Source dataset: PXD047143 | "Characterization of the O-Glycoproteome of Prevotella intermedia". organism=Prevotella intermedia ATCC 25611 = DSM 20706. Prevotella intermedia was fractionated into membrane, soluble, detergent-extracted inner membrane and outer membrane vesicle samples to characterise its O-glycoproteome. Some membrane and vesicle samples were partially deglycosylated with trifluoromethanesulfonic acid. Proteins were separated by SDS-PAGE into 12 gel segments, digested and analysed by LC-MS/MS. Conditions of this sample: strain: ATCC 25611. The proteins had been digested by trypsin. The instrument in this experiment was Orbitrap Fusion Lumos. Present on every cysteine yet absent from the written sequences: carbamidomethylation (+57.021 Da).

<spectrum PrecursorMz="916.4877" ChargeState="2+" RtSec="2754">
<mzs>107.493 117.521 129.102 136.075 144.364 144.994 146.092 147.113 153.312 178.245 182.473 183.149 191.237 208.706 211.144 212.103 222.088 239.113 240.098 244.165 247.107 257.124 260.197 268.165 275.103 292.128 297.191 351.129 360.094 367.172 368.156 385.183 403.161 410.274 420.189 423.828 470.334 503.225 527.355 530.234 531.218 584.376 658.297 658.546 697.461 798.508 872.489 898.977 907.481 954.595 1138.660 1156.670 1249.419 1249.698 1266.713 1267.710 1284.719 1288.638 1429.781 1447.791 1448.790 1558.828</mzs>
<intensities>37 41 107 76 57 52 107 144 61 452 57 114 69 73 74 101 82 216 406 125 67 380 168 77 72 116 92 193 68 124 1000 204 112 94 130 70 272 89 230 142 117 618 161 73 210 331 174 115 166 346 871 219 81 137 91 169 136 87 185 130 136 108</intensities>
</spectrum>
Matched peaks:
y(1) +K: 147.113
y(2) +I: 260.197
y(4) +PI: 470.334
y(5) +G: 527.355
y(6) +G: 584.376
y(7) +L: 697.461
y(8) +T: 798.508
y(10) +GV: 954.595
y(11) +W(ox): 1156.670
y(12) +Q: 1284.719
y(13) +Y: 1447.791
b(2) +QQ: 257.124
b(3) +Q: 385.183
y(1)-H2O: 129.102
y(11)-H2O: 1138.660
y(12)-H2O: 1266.713
y(12)-NH3: 1267.710
y(13)-H2O: 1429.781
y(14)-NH3: 1558.828
b(2)-H2O: 239.113
b(2)-NH3: 240.098
b(3)-H2O: 367.172
b(3)-NH3: 368.156
b(4)-H2O: 530.234
b(4)-NH3: 531.218
b(5)-H2O: 658.297
prec-H2O++: 907.481
internal PI-CO: 183.149
internal PI: 211.144
internal GGP: 212.103
internal GPI: 268.165
internal QY: 292.128
internal QQY: 420.189
immonium Y: 136.075
y(13) 13C: 1448.790
Suggested sequence: QQQYQW(ox)GVTLGGPIIK (very likely, 90%)
Formula: C84H130N22O24
Calculated mass: 1830.9628 Da
Precursor error: -1.1 ppm
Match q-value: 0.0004
Neutral mass: 1830.961 Da
Order not fixed by the main ion series: G7-V8, P13-I14